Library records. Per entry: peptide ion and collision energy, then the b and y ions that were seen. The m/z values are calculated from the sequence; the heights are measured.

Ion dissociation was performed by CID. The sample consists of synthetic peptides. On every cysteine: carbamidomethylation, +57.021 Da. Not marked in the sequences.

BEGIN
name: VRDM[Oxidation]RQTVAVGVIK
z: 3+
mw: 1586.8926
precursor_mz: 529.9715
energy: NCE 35
914.567|0.03 = y9
802.399|0.01 = b6
786.508|0.04 = y8
721.401|1.00 = b13^2+
685.461|0.04 = y7
674.340|0.02 = b5
666.869|0.07 = y12^2+
664.859|0.81 = b12^2+
615.325|0.32 = b11^2+
609.355|0.99 = y11^2+
586.392|0.14 = y6
537.280|0.04 = b9^2+
535.838|0.02 = y10^2+
518.239|0.10 = b4
515.355|0.09 = y5
501.761|0.03 = b8^2+
457.787|0.02 = y9^2+
452.227|0.04 = b7^2+
416.287|0.05 = y4
401.703|0.02 = b6^2+
393.758|0.01 = y8^2+
371.204|0.85 = b3
359.265|0.01 = y3
343.234|0.03 = y7^2+
337.674|0.07 = b5^2+
260.197|0.08 = y2
256.177|0.03 = b2
END

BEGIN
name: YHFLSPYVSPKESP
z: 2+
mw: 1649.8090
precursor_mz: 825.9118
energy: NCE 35
1535.753|0.02 = b13
1448.721|0.02 = b12
1350.694|0.39 = y12
1319.678|0.03 = b11
1203.626|0.17 = y11
1191.583|0.01 = b10
1094.531|0.25 = b9
1090.542|0.36 = y10
1007.499|0.52 = b8
1003.509|0.51 = y9
908.430|0.09 = b7
906.457|0.02 = y8
768.380|1.00 = b13^2+
745.367|0.09 = b6
744.380|0.11 = y13^2+
743.393|0.08 = y7
724.864|0.25 = b12^2+
675.851|0.02 = y12^2+
660.343|0.03 = b11^2+
648.314|0.32 = b5
644.325|0.32 = y6
602.316|0.01 = y11^2+
596.295|0.02 = b10^2+
561.282|0.14 = b4
557.293|0.22 = y5
460.240|0.04 = y4
448.198|0.32 = b3
301.130|0.30 = b2
END

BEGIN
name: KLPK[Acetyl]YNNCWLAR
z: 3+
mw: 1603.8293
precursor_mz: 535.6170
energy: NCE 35
1060.524|0.03 = b8
933.436|0.04 = y7
900.494|0.10 = b7
819.393|0.16 = y6
786.451|0.11 = b6
738.874|0.11 = y11^2+
715.866|0.17 = b11^2+
705.350|0.21 = y5
682.332|1.00 = y10^2+
680.348|0.24 = b10^2+
672.408|0.31 = b5
633.806|0.05 = y9^2+
623.805|0.33 = b9^2+
548.753|0.18 = y8^2+
545.319|0.87 = y4
509.345|0.55 = b4
467.222|0.25 = y7^2+
450.751|0.63 = b7^2+
410.200|0.16 = y6^2+
393.729|0.06 = b6^2+
359.240|0.54 = y3
353.179|0.17 = y5^2+
339.239|0.03 = b3
336.708|0.17 = b5^2+
273.163|0.03 = y4^2+
255.176|0.03 = b4^2+
246.156|0.27 = y2
242.186|0.29 = b2
175.119|0.08 = y1
170.123|0.02 = b3^2+
END

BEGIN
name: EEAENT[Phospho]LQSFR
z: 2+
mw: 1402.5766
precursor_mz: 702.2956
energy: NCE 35
1229.472|0.02 = b10
1145.499|0.12 = y9
1074.462|0.03 = y8
995.372|0.09 = b8
945.419|0.23 = y7
867.313|0.02 = b7
831.376|0.12 = y6
754.229|0.01 = b6
650.362|0.15 = y5
637.774|0.02 = y10^2+
573.215|0.38 = b5
537.278|0.84 = y4
473.213|0.02 = y7^2+
459.172|0.05 = b4
409.219|1.00 = y3
330.130|0.06 = b3
322.187|0.12 = y2
259.092|0.03 = b2
END